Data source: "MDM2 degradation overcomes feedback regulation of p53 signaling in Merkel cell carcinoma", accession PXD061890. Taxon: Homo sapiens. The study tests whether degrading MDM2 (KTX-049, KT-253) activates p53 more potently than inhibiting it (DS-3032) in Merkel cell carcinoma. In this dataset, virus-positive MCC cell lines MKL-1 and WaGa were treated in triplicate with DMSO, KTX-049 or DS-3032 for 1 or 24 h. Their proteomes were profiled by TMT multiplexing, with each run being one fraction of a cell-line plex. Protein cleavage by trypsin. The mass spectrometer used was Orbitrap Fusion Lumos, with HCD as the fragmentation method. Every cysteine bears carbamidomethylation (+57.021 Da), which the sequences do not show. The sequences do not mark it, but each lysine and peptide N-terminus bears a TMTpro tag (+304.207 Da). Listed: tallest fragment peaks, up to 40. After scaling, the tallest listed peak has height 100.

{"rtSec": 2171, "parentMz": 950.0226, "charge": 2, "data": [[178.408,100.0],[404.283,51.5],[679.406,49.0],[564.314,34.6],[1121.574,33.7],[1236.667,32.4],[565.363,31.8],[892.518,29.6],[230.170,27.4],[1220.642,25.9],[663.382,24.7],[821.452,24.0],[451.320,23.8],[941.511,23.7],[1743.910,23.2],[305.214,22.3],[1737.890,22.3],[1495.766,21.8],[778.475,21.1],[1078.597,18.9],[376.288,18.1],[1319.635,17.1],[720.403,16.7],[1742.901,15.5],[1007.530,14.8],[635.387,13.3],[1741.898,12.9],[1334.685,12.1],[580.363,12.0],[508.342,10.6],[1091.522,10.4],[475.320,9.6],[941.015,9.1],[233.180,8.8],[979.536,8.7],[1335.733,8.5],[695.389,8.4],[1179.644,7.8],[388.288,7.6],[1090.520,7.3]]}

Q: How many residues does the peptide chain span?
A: 12 residues in total.

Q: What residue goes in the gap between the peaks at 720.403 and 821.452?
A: The gap is 101.049, which matches threonine (T), residue mass 101.048.

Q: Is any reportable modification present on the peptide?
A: No, none.

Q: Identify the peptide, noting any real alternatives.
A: VCVGTWNVNGGK [0.99]

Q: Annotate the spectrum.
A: 305.214 -> whole tag | 376.288 -> a1 | 404.283 -> b1 | 451.320 -> y1 | 508.342 -> y2 | 564.314 -> b2 | 565.363 -> y3 | 635.387 -> a3 | 663.382 -> b3 | 679.406 -> y4 | 720.403 -> b4 | 778.475 -> y5 | 821.452 -> b5 | 892.518 -> y6 | 941.015 -> precursor-H2O++ | 941.511 -> precursor-NH3++ | 979.536 -> a6 | 1007.530 -> b6 | 1078.597 -> y7 | 1121.574 -> b7 | 1179.644 -> y8 | 1220.642 -> b8 | 1236.667 -> y9 | 1334.685 -> b9 | 1335.733 -> y10 | 1495.766 -> y11